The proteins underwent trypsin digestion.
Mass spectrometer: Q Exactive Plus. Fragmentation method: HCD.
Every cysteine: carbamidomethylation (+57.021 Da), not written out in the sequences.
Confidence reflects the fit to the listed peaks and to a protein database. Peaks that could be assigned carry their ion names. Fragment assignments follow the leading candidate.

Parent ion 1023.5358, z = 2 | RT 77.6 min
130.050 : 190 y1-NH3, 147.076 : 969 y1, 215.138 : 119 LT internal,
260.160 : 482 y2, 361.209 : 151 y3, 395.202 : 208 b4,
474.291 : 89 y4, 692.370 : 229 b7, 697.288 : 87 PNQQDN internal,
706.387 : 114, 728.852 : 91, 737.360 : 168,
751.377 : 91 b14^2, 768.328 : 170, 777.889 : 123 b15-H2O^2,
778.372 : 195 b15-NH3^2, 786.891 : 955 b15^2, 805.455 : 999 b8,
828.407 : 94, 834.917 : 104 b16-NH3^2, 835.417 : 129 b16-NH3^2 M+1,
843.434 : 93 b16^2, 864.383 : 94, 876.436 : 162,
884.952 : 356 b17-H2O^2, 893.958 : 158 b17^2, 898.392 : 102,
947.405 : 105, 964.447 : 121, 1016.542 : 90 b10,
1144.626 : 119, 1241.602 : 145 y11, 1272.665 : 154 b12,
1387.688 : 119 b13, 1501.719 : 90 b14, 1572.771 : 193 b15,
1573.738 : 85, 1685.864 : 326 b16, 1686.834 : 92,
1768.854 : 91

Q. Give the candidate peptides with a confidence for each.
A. {"VASHPSLLPNQQDNALTLQ": "99%"}

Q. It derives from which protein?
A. Uncharacterized protein (AXG93_221s1100, A0A176VMQ2), residues 102 to 120; number of other genes with the same peptide: 1.

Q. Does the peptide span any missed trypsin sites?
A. Count: 0.

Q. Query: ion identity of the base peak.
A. The ion b8 accounts for m/z 805.455: the first 8 residues (VASHPSLL), charge 1+.